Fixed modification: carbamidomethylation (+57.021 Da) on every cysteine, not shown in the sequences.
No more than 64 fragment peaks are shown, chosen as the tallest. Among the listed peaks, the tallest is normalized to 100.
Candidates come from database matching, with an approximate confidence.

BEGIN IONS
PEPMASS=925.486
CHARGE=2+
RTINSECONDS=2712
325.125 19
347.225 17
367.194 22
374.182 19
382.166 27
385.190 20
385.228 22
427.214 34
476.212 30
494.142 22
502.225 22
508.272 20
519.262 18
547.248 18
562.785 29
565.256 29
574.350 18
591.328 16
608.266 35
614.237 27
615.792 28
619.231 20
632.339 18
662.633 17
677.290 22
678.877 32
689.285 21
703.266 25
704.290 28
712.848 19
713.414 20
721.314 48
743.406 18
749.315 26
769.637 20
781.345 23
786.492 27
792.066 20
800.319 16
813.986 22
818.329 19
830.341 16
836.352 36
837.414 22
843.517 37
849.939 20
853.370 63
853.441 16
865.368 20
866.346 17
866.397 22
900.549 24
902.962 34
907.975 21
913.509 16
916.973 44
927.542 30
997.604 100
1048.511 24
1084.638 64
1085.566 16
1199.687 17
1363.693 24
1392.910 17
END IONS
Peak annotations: {"997.604": "y10", "1084.638": "y11", "853.370": "b9", "916.973": "precursor-NH3^2", "843.517": "y8", "836.352": "b9-NH3", "678.877": "y14^2", "476.212": "b5-H2O", "565.256": "b6", "749.315": "b8-NH3", "900.549": "y9", "574.350": "y5", "743.406": "y15-H2O^2", "547.248": "b6-H2O", "347.225": "y3", "591.328": "y12-NH3^2"}
Interpretation: SASTFASNSPGGVINLISK [45%] / SASTFASNSPGGVINLLSK [45%]
Precursor neutral mass: 1848.957 Da

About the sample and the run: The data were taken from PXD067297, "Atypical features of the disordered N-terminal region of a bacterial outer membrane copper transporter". Derived from Caulobacter vibrioides NA1000. Recorded for this sample: strain: NA1000; medium: PYE. Proteolysis was carried out with trypsin. The data come from timsTOF Pro.